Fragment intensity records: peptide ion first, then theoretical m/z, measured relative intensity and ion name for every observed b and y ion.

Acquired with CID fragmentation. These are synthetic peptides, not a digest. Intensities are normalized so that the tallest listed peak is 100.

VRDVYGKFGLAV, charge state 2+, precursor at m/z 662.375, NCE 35
189.123	1	y2
256.177	7	b2
359.229	3	y4
371.204	21	b3
409.730	7	b7(2+)
427.742	1	y8(2+)
470.272	40	b4
483.264	16	b8(2+)
506.297	11	y5
511.775	18	b9(2+)
568.317	59	b10(2+)
603.835	100	b11(2+)
612.840	78	y11(2+)
633.336	93	b5
634.392	47	y6
690.357	36	b6
691.414	27	y7
818.452	81	b7
854.477	9	y8
953.545	11	y9
965.520	22	b8
1022.542	10	b9
1068.572	13	y10
1135.626	5	b10

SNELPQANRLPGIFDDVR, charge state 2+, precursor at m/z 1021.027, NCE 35
331.125	2	b3
389.214	11	y3
651.310	3	y5
740.357	1	b7
799.426	9	y14(2+)
821.415	2	y7
855.968	54	y15(2+)
918.468	23	y8
920.489	5	y16(2+)
977.511	3	y17(2+)
1010.501	7	b9
1031.552	6	y9
1123.585	11	b10
1277.660	2	b12
1390.744	4	b13
1537.812	5	b14
1652.839	33	b15
1767.866	100	b16
1866.934	5	b17

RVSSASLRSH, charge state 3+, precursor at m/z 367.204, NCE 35
156.077	63	y1
243.109	11	y2
256.177	33	b2
294.659	13	b6(2+)
300.167	91	y5(2+)
335.685	30	y6(2+)
343.209	15	b3
351.201	26	b7(2+)
379.201	9	y7(2+)
399.210	63	y3
422.717	22	y8(2+)
429.251	67	b8(2+)
430.241	100	b4
472.251	100	y9(2+)
501.278	83	b5
512.294	63	y4
588.310	33	b6
599.326	74	y5
670.363	7	y6
701.394	4	b7
844.427	4	y8